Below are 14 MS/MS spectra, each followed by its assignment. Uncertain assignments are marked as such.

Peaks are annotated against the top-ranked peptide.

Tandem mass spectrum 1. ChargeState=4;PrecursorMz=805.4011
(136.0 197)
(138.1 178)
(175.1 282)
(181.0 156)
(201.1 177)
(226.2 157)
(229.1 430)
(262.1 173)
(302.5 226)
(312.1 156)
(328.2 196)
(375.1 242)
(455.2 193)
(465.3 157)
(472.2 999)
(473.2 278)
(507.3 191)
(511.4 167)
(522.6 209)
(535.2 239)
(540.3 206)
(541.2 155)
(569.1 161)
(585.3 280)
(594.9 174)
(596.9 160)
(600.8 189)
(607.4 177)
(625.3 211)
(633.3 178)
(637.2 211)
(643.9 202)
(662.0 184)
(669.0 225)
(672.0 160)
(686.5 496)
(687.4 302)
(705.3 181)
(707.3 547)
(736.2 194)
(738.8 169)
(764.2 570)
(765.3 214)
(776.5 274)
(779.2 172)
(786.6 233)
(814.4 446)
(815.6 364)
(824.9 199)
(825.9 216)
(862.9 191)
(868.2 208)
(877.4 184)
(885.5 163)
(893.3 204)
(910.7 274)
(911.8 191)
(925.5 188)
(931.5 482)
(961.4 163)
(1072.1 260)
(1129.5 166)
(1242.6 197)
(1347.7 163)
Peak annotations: y1 +R = 175.1, y3 +SL = 375.1, y4 +P = 472.2, y5 +L = 585.3, y6 +T = 686.5, y7 +Q = 814.4, y8 +A = 885.5, y17^2+ = 825.9, y22^2+ = 1129.5, y27^3+ = 931.5, b2 +VE = 229.1, b6 = 637.2, b17^2+ = 910.7, y25-98^2+ = 1242.6, y27-98^2+ = 1347.7, b3-18 = 312.1, b10-98 = 961.4, a2 = 201.1, y4 isotope = 473.2
Putative peptide: VETPPLSAS(ph)PPQQRPPGPGTGDSAQTLPSLR
Assignment confidence: weak
Could also be: VET(ph)PPLSASPPQQRPPGPGTGDSAQTLPSLR [very weak]; VETPPLSASPPQQRPPGPGTGDS(ph)AQTLPSLR [very weak]; VETPPLS(ph)ASPPQQRPPGPGTGDSAQTLPSLR [very weak]
Too few site-determining ions to place the modification firmly.

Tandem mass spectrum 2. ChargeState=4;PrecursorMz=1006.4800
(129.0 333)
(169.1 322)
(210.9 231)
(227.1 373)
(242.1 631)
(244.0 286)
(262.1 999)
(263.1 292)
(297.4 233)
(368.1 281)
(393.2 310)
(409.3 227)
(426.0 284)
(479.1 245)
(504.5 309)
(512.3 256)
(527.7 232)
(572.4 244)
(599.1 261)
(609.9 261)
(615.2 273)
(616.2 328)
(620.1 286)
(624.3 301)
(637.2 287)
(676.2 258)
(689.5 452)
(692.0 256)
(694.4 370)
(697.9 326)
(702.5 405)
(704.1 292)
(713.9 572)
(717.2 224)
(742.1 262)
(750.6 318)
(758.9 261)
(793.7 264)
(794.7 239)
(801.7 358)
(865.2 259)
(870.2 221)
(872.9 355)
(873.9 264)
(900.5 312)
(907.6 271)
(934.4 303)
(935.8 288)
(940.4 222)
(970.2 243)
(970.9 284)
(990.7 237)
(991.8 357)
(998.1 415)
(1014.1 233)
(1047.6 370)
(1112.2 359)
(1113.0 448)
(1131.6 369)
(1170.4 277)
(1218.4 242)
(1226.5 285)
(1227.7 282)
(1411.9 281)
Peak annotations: no assignments
Putative peptide: no reliable match

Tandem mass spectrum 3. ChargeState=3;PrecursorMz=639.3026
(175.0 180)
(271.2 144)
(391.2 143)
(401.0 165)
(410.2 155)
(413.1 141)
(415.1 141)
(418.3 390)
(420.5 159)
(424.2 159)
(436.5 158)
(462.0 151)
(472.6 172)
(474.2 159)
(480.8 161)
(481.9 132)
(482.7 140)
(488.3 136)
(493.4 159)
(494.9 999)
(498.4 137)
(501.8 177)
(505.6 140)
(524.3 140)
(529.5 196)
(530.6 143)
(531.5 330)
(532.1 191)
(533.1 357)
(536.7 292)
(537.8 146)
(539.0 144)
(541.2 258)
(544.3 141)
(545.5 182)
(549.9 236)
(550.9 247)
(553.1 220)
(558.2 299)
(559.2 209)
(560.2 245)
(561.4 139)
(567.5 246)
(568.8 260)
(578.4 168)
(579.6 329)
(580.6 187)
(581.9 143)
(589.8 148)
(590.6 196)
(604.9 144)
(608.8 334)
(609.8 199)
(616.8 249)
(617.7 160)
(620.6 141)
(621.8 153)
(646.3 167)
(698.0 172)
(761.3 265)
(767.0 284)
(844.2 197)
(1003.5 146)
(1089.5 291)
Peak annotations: y1 +R = 175.0, y4 +GVS = 418.3, y5 +D = 533.1, y6 +L = 646.3, y7 +D = 761.3, y10^2+ +GAL = 501.8, y11 +S = 1089.5, y11^2+ = 545.5, y14^2+ +PAH = 698.0, b12^2+ = 578.4, b5-98 = 424.2, b12-98^2+ = 529.5
Putative peptide: LGPSS(ph)PAHSGALDLDGVSR
Assignment confidence: moderate
Could also be: LGPS(ph)SPAHSGALDLDGVSR [very weak]
Too few site-determining ions to place the modification firmly.

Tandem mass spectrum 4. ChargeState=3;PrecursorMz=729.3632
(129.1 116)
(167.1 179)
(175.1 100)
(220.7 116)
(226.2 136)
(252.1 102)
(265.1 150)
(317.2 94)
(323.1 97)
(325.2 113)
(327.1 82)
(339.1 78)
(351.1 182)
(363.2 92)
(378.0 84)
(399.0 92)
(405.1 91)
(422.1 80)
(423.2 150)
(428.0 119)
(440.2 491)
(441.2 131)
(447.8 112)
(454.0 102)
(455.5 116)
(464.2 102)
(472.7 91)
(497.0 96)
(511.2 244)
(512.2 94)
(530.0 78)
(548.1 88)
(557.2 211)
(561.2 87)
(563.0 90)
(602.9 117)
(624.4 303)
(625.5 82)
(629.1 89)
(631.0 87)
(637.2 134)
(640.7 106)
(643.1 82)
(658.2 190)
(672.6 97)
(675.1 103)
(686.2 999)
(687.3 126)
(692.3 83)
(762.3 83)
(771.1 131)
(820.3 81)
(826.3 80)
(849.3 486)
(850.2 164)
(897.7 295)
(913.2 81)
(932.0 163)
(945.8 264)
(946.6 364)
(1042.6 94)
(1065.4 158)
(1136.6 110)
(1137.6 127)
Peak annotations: y1 +R = 175.1, y4 +PPA = 440.2, y4^2+ = 220.7, y5 +A = 511.2, y6 +L = 624.4, y8 +PQ = 849.3, y10 +SE = 1065.4, y11 +A = 1136.6, y12^2+ +H = 637.2, y13^2+ +P = 686.2, y15^2+ +LG = 771.1, y16^2+ +V = 820.3, y18^2+ +PG = 897.7, b2 +GA = 129.1, b3 +P = 226.2, b12^2+ = 561.2, y3-18 = 325.2, y4-18 = 422.1, y4-17 = 423.2, y19-98^2+ = 932.0, b6-17 = 530.0, y4 isotope = 441.2, y6 isotope = 625.5, y8 isotope = 850.2
Putative peptide: GAPS(ph)PGVLGPHASEPQLAPPAR
Assignment confidence: very strong
Could also be: none

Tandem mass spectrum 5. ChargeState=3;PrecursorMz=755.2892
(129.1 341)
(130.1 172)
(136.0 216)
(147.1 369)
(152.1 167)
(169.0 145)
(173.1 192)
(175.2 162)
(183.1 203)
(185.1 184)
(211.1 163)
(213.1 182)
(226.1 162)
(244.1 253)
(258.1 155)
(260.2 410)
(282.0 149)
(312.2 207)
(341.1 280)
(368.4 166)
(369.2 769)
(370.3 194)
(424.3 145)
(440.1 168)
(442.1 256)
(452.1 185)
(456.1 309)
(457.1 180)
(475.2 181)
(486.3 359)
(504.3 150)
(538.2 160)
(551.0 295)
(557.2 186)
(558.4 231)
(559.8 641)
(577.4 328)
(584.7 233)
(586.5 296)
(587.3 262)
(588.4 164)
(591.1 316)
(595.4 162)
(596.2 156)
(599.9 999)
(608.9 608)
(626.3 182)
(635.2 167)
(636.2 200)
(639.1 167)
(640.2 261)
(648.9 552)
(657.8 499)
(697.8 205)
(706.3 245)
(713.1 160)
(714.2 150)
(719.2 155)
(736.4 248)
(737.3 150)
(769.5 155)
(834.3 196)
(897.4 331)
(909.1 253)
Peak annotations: y1 +R = 175.2, y3 +PP = 369.2, y8 = 834.3, y12^2+ = 636.2, b2 +DP = 213.1, b3 +Q = 341.1, b4 +D = 456.1, b6 +PS = 640.2, b8 +QE = 897.4, y7-18 = 719.2, y8-98 = 736.4, a2 or y3^2+ = 185.1, y3 isotope = 370.3
Putative peptide: DPQDPSQEPGPDS(ph)PGGSS(ph)PPR
Assignment confidence: strong
Could also be: DPQDPSQEPGPDS(ph)PGGS(ph)SPPR [very weak]
Too few site-determining ions to place the modification firmly.

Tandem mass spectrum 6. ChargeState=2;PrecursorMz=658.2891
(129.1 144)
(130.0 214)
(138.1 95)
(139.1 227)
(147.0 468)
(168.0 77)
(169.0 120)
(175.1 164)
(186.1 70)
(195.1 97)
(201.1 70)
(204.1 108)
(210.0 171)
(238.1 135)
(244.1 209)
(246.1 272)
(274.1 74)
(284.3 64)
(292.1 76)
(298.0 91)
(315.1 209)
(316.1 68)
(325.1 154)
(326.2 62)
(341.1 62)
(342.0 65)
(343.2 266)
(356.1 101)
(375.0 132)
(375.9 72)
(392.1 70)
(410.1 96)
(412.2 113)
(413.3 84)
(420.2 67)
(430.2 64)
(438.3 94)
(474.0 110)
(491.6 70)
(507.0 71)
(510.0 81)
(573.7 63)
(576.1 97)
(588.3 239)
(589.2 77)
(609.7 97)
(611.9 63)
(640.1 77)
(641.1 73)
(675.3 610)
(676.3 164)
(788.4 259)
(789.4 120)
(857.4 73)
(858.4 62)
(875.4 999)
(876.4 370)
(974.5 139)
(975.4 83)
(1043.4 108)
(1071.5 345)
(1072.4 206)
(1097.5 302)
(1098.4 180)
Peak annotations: no assignments
Putative peptide: unassigned

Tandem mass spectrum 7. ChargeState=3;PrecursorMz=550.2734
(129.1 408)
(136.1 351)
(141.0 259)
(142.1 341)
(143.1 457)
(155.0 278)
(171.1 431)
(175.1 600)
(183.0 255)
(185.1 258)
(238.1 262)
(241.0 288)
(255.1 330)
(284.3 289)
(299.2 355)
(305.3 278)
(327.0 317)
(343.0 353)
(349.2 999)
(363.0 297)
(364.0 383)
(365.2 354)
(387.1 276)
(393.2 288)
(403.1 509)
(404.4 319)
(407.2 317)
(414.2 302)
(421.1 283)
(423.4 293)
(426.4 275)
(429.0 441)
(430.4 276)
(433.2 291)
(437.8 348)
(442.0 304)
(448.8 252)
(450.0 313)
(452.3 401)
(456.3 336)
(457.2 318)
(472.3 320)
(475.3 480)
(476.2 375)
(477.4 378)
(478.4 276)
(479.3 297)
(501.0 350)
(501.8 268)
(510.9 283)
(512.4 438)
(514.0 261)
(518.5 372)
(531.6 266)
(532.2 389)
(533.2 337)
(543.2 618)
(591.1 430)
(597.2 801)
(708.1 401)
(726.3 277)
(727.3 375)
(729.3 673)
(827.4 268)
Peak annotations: y1 +R = 175.1, y3 +AP = 343.0, y4 +L = 456.3, y5 +S = 543.2, y7 +GE = 729.3, y9^2+ +TL = 472.3, b7^2+ = 404.4, b11^2+ = 597.2, b2-17 = 241.0
Putative peptide: TRS(ph)PSPTLGESLAPR
Assignment confidence: moderate
Could also be: TRSPS(ph)PTLGESLAPR [very weak]
Too few site-determining ions to place the modification firmly.

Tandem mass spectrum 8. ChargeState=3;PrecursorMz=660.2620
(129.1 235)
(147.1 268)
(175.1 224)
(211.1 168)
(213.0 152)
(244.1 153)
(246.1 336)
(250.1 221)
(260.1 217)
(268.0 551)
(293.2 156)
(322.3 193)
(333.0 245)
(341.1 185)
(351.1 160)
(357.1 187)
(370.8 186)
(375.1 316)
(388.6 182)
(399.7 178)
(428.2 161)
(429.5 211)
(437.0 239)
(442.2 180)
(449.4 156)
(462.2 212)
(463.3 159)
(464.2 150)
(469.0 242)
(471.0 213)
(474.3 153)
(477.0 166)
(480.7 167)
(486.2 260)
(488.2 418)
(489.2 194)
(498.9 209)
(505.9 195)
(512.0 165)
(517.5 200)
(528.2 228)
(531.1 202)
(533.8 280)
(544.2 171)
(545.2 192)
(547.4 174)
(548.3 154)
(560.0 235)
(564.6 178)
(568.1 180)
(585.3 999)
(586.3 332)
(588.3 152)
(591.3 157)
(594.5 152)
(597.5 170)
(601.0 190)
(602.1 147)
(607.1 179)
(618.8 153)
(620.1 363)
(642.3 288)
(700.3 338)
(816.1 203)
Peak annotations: no assignments
Putative peptide: unassigned

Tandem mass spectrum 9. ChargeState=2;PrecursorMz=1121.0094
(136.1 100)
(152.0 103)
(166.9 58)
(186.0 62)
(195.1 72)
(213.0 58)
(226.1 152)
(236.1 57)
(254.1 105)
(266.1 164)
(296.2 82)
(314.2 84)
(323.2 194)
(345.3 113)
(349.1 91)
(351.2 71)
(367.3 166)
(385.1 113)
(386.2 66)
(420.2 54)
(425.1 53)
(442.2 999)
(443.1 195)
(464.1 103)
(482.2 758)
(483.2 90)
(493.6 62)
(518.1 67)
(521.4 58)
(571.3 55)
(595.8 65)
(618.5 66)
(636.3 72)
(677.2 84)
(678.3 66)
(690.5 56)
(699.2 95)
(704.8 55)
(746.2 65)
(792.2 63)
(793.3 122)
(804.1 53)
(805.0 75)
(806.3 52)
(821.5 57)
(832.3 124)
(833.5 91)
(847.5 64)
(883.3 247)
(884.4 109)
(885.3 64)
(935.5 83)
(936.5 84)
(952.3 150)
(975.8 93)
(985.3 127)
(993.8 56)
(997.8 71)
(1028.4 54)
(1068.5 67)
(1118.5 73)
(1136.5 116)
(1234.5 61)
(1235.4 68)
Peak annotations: no assignments
Putative peptide: unidentified

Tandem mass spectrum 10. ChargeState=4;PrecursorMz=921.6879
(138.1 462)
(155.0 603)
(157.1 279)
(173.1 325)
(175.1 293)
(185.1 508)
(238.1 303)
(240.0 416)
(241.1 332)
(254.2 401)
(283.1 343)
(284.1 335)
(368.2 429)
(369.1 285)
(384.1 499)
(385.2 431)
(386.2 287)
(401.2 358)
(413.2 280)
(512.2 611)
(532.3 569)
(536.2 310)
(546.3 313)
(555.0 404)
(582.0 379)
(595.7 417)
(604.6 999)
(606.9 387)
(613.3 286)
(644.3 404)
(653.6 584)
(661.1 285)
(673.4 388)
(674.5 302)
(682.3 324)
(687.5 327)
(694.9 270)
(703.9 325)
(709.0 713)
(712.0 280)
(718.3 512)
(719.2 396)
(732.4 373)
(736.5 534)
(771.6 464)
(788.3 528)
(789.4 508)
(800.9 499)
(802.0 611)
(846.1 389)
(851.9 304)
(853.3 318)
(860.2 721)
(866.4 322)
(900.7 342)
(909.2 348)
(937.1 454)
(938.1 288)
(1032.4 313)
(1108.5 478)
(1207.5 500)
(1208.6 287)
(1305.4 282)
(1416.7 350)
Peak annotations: y1 +R = 175.1, y3 +PL = 385.2, y4 +F = 532.3, y6 +GE = 718.3, y9 +NEA = 1032.4, y13 = 1416.7, y13^2+ = 709.0, b2 +RP = 254.2, b12 = 1305.4, b17^2+ = 909.2, y1-18 = 157.1, b11-98 = 1108.5, b17-98^2+ = 860.2, b19-98^2+ = 937.1, b10^2+ or b4-18 = 546.3, y7 or b6 = 789.4
Putative peptide: RPET(ph)KPGSTGDVPSAQQPGIPSPSAENEAGEFPLR
Assignment confidence: weak
Could also be: RPETKPGS(ph)TGDVPSAQQPGIPSPSAENEAGEFPLR [very weak]; RPETKPGST(ph)GDVPSAQQPGIPSPSAENEAGEFPLR [very weak]
Too few site-determining ions to place the modification firmly.

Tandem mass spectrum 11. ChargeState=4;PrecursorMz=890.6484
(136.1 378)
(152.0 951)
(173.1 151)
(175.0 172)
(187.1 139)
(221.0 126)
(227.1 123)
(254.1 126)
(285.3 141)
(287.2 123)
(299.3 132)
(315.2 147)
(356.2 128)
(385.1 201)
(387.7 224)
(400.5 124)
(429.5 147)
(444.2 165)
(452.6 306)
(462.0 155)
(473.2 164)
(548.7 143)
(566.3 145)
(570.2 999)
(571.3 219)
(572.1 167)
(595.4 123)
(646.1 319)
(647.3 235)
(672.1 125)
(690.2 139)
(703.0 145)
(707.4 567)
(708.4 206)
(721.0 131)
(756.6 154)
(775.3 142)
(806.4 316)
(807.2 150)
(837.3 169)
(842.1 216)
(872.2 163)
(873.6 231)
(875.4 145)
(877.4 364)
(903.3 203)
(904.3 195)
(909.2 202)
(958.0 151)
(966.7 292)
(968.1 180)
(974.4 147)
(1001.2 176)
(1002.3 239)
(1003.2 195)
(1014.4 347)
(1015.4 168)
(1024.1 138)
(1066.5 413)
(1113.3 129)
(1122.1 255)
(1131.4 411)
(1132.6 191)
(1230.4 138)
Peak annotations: y1 +R = 175.0, y4 +ALN = 473.2, y5 +P = 570.2, y6 +H = 707.4, y7 +V = 806.4, y8 +A = 877.4, y9 +H = 1014.4, y16^2+ = 909.2, y17^2+ +D = 966.7, y19^2+ +SL = 1066.5, b4 = 462.0, b7 +S(ph)DQ = 872.2, b4-18 = 444.2, b6-98 = 646.1, b7-98^2+ = 387.7, b8-98 = 903.3, b8-98^2+ = 452.6, b10-98 = 1131.4, b10-98^2+ = 566.3, a3 = 287.2, b3 or b5^2+ = 315.2, y5 isotope = 571.3, y6 isotope = 708.4, y7 isotope = 807.2, y9 isotope = 1015.4, b10-98 isotope = 1132.6
Putative peptide: RGTFS(ph)DQELDAQSLDDEDDSLQHAVHPALNR
Assignment confidence: strong
Could also be: RGT(ph)FSDQELDAQSLDDEDDSLQHAVHPALNR [very weak]
Too few site-determining ions to place the modification firmly.

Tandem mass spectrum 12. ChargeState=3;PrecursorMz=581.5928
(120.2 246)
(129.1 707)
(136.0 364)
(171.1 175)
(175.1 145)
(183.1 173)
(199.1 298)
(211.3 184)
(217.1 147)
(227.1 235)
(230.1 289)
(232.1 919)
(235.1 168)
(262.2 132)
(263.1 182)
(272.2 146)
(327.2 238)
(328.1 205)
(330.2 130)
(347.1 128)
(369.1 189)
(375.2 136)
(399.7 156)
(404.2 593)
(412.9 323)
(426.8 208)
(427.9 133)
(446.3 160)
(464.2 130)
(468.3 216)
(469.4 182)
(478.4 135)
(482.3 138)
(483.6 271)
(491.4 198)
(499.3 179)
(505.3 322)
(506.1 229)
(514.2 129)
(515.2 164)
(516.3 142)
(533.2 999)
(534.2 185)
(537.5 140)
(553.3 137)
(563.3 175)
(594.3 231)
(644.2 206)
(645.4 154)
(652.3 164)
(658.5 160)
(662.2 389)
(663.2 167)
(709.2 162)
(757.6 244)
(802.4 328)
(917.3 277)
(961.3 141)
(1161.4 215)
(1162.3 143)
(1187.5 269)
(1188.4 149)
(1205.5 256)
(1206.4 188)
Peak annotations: y1 +R = 175.1, y2 +G = 232.1, y3 +D = 347.1, y4 +G = 404.2, y5 +E = 533.2, y6 +E = 662.2, y11^2+ = 652.3, b2 +LP = 211.3, b5 +TKP = 537.5, y3-17 = 330.2, y5-18 = 515.2, y11-98 = 1205.5, b7-98^2+ = 375.2, a2 = 183.1, imm(F) = 120.2, y5 isotope = 534.2, y6 isotope = 663.2
Putative peptide: LPTKPET(ph)SFEEGDGR
Assignment confidence: weak
Could also be: LPTKPETS(ph)FEEGDGR [very weak]; LPT(ph)KPETSFEEGDGR [very weak]
Too few site-determining ions to place the modification firmly.

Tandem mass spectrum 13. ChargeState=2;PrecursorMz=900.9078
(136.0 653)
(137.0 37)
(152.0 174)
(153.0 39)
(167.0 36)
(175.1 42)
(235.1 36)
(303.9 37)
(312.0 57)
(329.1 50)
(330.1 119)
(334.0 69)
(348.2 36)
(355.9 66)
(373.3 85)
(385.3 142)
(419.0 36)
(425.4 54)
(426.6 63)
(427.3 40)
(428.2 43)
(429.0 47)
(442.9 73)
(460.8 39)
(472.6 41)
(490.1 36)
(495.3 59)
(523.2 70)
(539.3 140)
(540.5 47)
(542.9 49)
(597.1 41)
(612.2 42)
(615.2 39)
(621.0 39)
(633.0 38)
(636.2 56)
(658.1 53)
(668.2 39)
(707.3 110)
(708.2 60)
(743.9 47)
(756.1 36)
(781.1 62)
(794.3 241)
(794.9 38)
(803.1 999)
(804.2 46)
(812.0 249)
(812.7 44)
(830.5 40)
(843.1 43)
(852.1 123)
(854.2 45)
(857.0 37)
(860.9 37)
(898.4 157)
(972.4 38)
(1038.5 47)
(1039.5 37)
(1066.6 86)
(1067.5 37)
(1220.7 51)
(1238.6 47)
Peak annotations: y1 +R = 175.1, y3 +PT = 373.3, y8 = 972.4, b3 +RID = 385.3, y4-17 = 523.2, y5-98 = 539.3, y7-98 = 707.3, b8-98 = 898.4, b10-98 = 1066.6, prec-98^2+ = 852.1, b10-98 isotope = 1067.5
Putative peptide: RIDFTPVS(ph)PAPS(ph)PTR
Assignment confidence: moderate
Could also be: RIDFT(ph)PVSPAPS(ph)PTR [very weak]
Too few site-determining ions to place the modification firmly.

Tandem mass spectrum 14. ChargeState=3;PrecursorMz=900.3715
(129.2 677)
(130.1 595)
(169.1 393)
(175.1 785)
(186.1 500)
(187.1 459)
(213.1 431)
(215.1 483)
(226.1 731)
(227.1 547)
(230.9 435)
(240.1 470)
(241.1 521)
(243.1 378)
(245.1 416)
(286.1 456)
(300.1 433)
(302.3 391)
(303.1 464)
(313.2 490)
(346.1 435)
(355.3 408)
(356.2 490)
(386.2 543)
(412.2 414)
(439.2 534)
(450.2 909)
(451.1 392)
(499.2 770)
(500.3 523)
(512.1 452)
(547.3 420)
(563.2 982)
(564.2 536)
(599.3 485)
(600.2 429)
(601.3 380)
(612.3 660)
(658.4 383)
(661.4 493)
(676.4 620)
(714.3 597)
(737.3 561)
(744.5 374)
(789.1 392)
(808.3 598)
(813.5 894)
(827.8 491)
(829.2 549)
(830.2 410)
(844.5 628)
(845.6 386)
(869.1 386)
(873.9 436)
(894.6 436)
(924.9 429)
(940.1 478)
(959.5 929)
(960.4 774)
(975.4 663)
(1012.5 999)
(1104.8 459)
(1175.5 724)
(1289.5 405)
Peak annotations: no assignments
Putative peptide: no confident match

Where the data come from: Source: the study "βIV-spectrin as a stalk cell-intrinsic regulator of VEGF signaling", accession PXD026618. Sample from Mus musculus. Run on Orbitrap Fusion Lumos. Fragment masses are of low resolution, good to about 0.5 m/z.